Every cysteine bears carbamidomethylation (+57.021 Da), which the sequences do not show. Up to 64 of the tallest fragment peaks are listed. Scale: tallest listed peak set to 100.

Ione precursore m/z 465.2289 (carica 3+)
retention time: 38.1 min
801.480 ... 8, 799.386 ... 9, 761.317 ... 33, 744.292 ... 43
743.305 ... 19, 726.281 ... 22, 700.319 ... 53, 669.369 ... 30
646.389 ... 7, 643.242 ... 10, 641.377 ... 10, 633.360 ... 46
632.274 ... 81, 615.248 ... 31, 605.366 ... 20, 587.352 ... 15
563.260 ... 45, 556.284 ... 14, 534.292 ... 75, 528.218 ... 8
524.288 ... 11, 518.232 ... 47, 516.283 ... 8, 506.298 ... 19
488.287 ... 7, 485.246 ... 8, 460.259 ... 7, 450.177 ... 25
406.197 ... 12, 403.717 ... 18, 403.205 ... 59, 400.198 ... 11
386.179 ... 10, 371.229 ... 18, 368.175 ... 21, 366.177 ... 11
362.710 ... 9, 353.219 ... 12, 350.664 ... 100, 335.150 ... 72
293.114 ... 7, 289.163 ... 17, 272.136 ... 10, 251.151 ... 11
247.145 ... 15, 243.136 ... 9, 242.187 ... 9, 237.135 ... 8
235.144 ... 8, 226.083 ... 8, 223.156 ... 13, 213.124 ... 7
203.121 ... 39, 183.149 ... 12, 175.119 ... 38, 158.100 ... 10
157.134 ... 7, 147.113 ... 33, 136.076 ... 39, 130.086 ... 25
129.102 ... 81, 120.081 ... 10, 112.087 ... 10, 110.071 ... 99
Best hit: KLEYVENDNNR - confident
Elemental formula: C58H92N18O22 | Theoretical neutral mass: 1392.6634 Da | Error: +1.1 ppm | Bond coverage: 9 of 10 | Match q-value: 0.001 | Termini: one end was not made by the enzyme
Explained peaks: 632.274 y5 | 534.292 b4 | 403.205 y3 | 518.232 y4 | 633.360 b5 | 744.292 y6-NH3 | 136.076 imm(Y) | 175.119 y1 | 761.317 y6 | 615.248 y5-NH3 | 605.366 a5 | 743.305 y6-H2O | 506.298 a4 | 371.229 b3 | 289.163 y2 | 353.219 b3-H2O | 406.197 int(LEY) | 386.179 y3-NH3 | 272.136 y2-NH3 | 112.087 imm(R-NH3) | 242.187 b2 | 516.283 b4-H2O

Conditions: Digested with trypsin. Setup: Orbitrap Exploris 480, HCD.